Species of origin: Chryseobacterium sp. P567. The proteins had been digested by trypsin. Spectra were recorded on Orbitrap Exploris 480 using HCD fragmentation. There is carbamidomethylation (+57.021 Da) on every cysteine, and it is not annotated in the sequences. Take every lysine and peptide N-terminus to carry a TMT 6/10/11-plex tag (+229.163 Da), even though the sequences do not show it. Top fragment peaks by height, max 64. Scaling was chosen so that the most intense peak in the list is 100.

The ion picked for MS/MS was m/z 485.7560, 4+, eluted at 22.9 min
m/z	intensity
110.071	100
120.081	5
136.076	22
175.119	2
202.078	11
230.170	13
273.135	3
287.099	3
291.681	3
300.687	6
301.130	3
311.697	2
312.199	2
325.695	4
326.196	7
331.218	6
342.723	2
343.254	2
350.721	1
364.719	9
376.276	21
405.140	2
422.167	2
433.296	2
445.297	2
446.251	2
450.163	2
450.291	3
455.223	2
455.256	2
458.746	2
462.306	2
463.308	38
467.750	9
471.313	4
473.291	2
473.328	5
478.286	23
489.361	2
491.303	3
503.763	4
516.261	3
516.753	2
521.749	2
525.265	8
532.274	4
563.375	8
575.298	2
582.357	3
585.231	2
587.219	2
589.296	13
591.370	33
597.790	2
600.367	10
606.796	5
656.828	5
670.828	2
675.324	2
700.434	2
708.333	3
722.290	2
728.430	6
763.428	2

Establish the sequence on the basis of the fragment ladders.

For the precursor at m/z 485.7560 in charge state 4+, the neutral mass is 1938.995 Da.

The y ladder begins at 19.018 (water plus a proton) and is read from the C-terminus:
y1 376.276: +357.258 = K(+229.16)
y2 463.308: +87.032 = S
y3 600.367: +137.059 = H
y4 763.428: +163.061 = Y
From the last y ion up to MH+: 1176.57 = unidentified residues

b series, reading in from the N-terminus, initial value a proton (1.007):
b1 331.218: +330.211 = T with the terminal +229.16
b2 478.286: +147.068 = F
b3 591.370: +113.084 = L/I
b4 728.430: +137.060 = H

Given the precursor mass, the b ion at 728.430 and the y ion at 763.428 break bonds that are 449.15 apart: unidentified residues

Combined: TFLH[449.15]YHSK. These steps give only the mass of each gap. L stands for leucine or isoleucine, which have the same mass.

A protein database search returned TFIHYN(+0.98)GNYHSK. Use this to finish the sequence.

- YN(+0.98)GN: calculated 449.155, observed 449.15
Calculated mass 1938.999 Da; observed 1938.995 Da.

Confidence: very high
Explained peaks: {"110.07": "Imm-H", "120.08": "Imm-F", "136.08": "Imm-Y", "230.17": "whole tag", "273.14": "int. HY-CO", "287.10": "int. N(+0.98)GN", "291.68": "y3-H2O++", "300.69": "y3++", "301.13": "int. HY", "331.22": "b1", "364.72": "b4++", "376.28": "y1", "445.30": "y2-H2O", "446.25": "b5++", "450.16": "int. YN(+0.98)GN", "450.29": "a2", "458.75": "y6-H2O++", "463.31": "y2", "467.75": "y6++", "478.29": "b2", "503.76": "b6++", "516.26": "y7-H2O++", "516.75": "y7-NH3++", "525.27": "y7++", "532.27": "b7++", "563.38": "a3", "582.36": "y3-H2O", "589.30": "b8++", "591.37": "b3", "597.79": "y8-H2O++", "600.37": "y3", "606.80": "y8++", "670.83": "b9++", "675.32": "y9++", "700.43": "a4", "728.43": "b4", "763.43": "y4"}